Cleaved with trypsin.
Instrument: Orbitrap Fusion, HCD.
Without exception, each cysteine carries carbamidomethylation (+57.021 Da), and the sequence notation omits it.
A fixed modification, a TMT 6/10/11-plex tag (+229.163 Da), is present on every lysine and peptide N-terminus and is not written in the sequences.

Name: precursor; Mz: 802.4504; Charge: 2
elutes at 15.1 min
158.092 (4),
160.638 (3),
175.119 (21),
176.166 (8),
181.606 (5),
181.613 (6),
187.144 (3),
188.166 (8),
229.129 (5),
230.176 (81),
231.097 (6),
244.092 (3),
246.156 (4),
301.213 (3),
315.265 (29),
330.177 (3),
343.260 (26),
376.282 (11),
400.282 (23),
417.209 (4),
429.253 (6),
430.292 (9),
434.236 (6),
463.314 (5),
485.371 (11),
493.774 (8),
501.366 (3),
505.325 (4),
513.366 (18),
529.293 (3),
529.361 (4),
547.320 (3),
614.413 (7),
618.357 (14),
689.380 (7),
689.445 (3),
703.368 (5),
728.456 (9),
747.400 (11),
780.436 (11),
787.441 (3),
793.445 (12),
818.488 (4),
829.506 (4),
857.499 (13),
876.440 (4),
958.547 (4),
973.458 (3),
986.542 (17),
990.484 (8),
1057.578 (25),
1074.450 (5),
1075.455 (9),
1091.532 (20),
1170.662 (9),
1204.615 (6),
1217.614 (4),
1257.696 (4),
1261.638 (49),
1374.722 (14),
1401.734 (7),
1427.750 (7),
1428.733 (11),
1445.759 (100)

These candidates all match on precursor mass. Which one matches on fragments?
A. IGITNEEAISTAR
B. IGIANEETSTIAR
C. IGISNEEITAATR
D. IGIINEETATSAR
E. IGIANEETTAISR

A. b and y ions with a match: 20 for A, 10 for B, 8 for C, 10 for D and 9 for E.

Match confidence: firm
Explained peaks: 158.092 [y1-17] | 175.119 [y1] | 229.129 [y2-17] | 244.092 [int. NE] | 246.156 [y2] | 330.177 [y3-17] | 400.282 [b2] | 417.209 [y4-17] | 434.236 [y4] | 485.371 [a3] | 513.366 [b3] | 547.320 [y5] | 614.413 [b4] | 618.357 [y6] | 728.456 [b5] | 747.400 [y7] | 793.445 [precursor-18^2] | 857.499 [b6] | 876.440 [y8] | 958.547 [a7] | 973.458 [y9-17] | 986.542 [b7] | 990.484 [y9] | 1057.578 [b8] | 1091.532 [y10] | 1170.662 [b9] | 1204.615 [y11] | 1257.696 [b10] | 1261.638 [y12]